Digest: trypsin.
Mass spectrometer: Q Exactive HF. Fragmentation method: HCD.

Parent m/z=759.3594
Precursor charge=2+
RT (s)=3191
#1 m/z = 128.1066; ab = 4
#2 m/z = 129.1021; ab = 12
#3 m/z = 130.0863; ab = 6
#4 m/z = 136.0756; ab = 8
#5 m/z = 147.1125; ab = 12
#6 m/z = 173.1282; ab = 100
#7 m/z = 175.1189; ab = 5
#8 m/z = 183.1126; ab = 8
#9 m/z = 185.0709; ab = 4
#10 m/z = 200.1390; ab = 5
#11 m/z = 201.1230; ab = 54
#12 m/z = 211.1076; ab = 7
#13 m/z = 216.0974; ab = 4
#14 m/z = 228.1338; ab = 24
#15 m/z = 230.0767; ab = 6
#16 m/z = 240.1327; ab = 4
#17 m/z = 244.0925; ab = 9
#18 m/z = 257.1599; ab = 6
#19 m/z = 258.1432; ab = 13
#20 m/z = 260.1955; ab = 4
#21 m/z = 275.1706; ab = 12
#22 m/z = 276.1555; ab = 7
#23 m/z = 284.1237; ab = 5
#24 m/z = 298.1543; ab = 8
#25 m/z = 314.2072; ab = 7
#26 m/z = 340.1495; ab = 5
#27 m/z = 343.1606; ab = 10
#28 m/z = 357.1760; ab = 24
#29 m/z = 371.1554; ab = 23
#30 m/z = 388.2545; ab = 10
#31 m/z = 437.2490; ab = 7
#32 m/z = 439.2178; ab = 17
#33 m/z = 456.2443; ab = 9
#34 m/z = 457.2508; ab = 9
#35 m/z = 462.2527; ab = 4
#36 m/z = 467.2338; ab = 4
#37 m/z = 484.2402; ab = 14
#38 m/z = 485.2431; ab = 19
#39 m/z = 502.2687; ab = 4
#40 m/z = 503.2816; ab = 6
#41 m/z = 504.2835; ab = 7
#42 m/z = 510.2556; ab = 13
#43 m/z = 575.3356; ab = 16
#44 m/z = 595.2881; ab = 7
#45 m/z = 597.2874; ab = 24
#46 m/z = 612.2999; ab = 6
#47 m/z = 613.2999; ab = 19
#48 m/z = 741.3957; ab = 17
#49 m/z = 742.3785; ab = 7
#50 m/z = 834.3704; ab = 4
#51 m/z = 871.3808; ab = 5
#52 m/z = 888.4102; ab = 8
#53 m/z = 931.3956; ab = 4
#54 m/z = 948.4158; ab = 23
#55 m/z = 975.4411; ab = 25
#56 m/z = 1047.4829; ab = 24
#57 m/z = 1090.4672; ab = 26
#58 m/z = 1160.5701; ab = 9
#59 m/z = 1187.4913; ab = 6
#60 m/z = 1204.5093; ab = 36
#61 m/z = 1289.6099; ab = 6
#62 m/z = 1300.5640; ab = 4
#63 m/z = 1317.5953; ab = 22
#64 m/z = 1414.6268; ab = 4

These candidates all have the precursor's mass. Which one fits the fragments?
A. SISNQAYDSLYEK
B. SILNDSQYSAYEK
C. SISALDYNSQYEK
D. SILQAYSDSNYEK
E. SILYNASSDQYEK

Answer: B
For the b and y ions, the match counts are 5 for A, 12 for B, 5 for C, 7 for D and 7 for E.

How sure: 99%
Fragment assignments:
129.1021: y1-H2O
130.0863: y1-NH3
136.0756: imm Y
147.1125: y1
173.1282: a2
183.1126: b2-H2O
200.1390: int. LN-CO
201.1230: b2
216.0974: int. SQ
228.1338: int. LN
230.0767: int. ND
258.1432: y2-H2O
276.1555: y2
314.2072: b3
343.1606: int. LND
439.2178: y3
456.2443: int. ILND
510.2556: y4
597.2874: y5
612.2999: b6-H2O
871.3808: y7-NH3
888.4102: y7
975.4411: y8
1090.4672: y9
1187.4913: y10-NH3
1204.5093: y10
1300.5640: y11-NH3
1317.5953: y11